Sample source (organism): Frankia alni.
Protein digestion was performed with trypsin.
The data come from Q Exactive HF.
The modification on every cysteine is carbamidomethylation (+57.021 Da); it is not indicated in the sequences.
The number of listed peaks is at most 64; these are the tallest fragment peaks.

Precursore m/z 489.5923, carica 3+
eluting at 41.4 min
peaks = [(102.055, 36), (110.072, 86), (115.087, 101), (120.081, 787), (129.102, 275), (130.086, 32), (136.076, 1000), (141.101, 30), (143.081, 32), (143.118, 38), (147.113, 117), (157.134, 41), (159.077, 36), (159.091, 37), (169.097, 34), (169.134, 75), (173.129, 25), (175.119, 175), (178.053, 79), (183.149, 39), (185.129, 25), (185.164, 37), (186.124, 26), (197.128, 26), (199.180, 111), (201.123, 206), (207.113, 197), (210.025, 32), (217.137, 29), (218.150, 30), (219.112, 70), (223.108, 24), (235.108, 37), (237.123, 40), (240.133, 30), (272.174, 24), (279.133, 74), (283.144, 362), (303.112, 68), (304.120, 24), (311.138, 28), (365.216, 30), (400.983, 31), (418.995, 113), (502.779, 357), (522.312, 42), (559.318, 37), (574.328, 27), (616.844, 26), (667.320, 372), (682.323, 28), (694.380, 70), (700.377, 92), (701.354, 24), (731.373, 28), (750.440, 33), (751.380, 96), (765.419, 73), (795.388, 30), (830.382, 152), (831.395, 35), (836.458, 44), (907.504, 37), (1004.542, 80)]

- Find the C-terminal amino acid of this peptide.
  Arginine, i.e. R.

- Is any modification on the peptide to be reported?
  No, none.

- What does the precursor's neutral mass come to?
  Result 1465.755 Da; calc: (m/z − 1.00728) × 3.

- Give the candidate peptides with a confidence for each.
  YADLPAAAKDYIR [99%]

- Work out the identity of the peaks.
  {"immonium Y": 136.076, "y9(2+)": 502.779, "a2": 207.113, "y1": 175.119, "y9": 1004.542, "y6": 765.419, "y5": 694.380, "y7": 836.458, "b2": 235.108, "y8": 907.504, "y10(2+)": 559.318, "internal PAA": 240.133, "y11(2+)": 616.844}

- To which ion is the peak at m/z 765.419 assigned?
  mz=765.419; ion=y6; description=the last 6 residues (AKDYIR), charge 1+

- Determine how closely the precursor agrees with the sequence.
  m/z (calc) = 489.5928; error = -1.0 ppm.

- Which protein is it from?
  Adenylosuccinate synthetase (purA, Q0RBA3), residues 386 to 398.